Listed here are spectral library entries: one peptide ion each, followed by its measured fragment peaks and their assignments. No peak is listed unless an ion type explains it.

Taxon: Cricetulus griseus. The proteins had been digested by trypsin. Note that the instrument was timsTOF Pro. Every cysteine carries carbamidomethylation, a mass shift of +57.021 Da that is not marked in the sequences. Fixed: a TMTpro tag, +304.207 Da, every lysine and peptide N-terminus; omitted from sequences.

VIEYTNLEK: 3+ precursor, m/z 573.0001
136.077 = 100 = Y immonium; 646.405 = 47 = b3; 580.359 = 35 = y2; 404.282 = 26 = b1; 517.364 = 22 = b2; 451.321 = 16 = y1; 809.458 = 9 = b4; 376.281 = 9 = a1
305.212 = 8 = cleaved tag; 562.351 = 7 = y2-18; 892.504 = 7 = b5-18; 489.376 = 6 = a2; 910.516 = 6 = b5; 693.438 = 4 = y3; 675.439 = 3 = y3-18; 618.406 = 3 = a3
Reliability: 90%

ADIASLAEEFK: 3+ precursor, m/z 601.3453
120.082 = 100 = F immonium; 604.363 = 85 = b3; 491.277 = 73 = b2; 744.417 = 61 = b5-18; 675.397 = 52 = b4; 598.391 = 47 = y2; 762.430 = 46 = b5; 451.318 = 36 = y1
856.468 = 16 = y4; 727.433 = 13 = y3; 305.214 = 9 = cleaved tag; 576.360 = 6 = a3; 734.434 = 4 = a5
Reliability: 99%